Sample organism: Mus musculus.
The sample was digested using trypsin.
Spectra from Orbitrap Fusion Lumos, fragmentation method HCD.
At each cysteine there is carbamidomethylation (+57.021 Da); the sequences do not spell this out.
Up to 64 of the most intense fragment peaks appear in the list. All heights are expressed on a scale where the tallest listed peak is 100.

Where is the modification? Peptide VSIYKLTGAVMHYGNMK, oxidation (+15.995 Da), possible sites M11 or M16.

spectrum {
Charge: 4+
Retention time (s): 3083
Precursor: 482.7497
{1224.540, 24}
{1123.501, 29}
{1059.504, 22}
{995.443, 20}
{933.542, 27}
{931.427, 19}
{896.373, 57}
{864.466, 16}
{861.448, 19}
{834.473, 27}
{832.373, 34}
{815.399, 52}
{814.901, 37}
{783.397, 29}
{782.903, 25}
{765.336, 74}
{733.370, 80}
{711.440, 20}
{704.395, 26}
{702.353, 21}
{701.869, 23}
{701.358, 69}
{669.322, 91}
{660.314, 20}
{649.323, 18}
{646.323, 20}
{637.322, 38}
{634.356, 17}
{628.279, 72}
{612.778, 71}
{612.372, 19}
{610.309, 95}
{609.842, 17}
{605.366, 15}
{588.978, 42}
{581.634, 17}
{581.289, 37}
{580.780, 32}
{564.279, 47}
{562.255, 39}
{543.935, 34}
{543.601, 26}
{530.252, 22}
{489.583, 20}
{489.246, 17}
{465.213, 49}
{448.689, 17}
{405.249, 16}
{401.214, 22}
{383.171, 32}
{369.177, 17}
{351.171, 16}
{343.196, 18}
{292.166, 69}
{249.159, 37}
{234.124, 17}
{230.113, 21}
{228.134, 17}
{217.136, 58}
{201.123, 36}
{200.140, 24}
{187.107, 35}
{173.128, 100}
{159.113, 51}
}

M16 fits y4 at 465.213, y5 at 628.279 and y6 at 765.336; the alternative, M11, fails to. The modification lies on M16, hence VSIYKLTGAVMHYGNM[+15.9949]K.

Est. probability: 99%
What each peak is: int(SI-CO) 173.128; y16+++ 610.309; y12++ 669.322; y13++ 733.370; y6 765.336; y5 628.279; y11++ 612.778; int(YK) 292.166; y7 896.373; y14++ iso1 815.399; a2 159.113; y4 465.213; y5-CH4SO 564.279; y10++ 562.255; y12-CH4SO++ 637.322; y14++ 814.901; y15+++ 581.289; int(SI) 201.123; b2 187.107; y14+++ iso1 543.935; y7-CH4SO 832.373; y6++ 383.171; y11-CH4SO++ 580.780; y10 1123.501; b9 933.542; y14+++ 543.601; y14-CH4SO++ 782.903; y11 1224.540; y4-CH4SO 401.214; y10-CH4SO 1059.504; y10-CH4SO++ 530.252; int(TGA) 230.113; y12-H2O++ 660.314; y8 995.443; y13+++ iso1 489.583; int(LTGA) 343.196; int(GAV) 228.134; y13+++ 489.246; y7++ 448.689; int(IYK) 405.249; y6-CH4SO++ 351.171